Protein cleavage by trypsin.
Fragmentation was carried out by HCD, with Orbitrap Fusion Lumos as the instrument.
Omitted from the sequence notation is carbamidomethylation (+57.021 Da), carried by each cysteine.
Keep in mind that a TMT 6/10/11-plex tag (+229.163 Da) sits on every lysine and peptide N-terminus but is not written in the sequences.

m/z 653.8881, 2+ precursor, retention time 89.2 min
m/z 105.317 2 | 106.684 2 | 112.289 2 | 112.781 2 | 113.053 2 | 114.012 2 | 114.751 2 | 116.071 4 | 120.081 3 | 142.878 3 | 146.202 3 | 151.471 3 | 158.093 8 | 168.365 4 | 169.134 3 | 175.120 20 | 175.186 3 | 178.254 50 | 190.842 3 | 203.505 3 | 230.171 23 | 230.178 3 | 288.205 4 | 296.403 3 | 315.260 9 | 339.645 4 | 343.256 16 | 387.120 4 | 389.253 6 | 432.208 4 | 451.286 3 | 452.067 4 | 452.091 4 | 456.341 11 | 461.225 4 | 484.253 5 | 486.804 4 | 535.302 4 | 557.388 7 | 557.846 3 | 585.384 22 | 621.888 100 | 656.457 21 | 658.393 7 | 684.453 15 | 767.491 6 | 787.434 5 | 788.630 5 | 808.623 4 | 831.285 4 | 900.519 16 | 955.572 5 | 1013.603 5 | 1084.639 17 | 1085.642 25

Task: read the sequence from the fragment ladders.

For the precursor at m/z 653.8881 in charge state 2+, the neutral mass is 1305.762 Da.

From the C-terminus, the y series, with water plus one proton (19.018) as its origin:
y1 175.120: +156.102 = R
y2 288.205: +113.085 = L/I
y3 389.253: +101.048 = T
What remains between the final y ion and the whole peptide (MH+)? 917.52 = a gap, left open

b ladder, read from the N-terminal end, beginning with a proton (1.007):
b1 343.256: +342.249 = L/I with the terminal +229.16
b2 456.341: +113.085 = L/I
b3 585.384: +129.043 = E
b4 684.453: +99.069 = V

Across the two ladders, b 684.453 to the complement of y 389.253: 234.07 = a gap, perhaps M(+15.99) + S

Result: LLEV[234.07]TLR, incomplete where a mass is shown. Read L as L or I.

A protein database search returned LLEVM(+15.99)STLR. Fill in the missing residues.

The gap of 234.07 is M(+15.99)S, calculated 234.067.
Whole peptide: calculated 1305.753 Da, measured 1305.762.

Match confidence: 99%
Identified fragments: 621.89 = prec-64^2, 230.17 = intact tag, 585.38 = b3, 656.46 = a4, 175.12 = y1, 900.52 = b6-18, 343.26 = b1, 684.45 = b4, 456.34 = b2, 315.26 = a1, 158.09 = y1-17, 658.39 = y6-64, 557.39 = a3, 767.49 = b5-64, 389.25 = y3, 787.43 = y7-64, 955.57 = b7-64, 288.21 = y2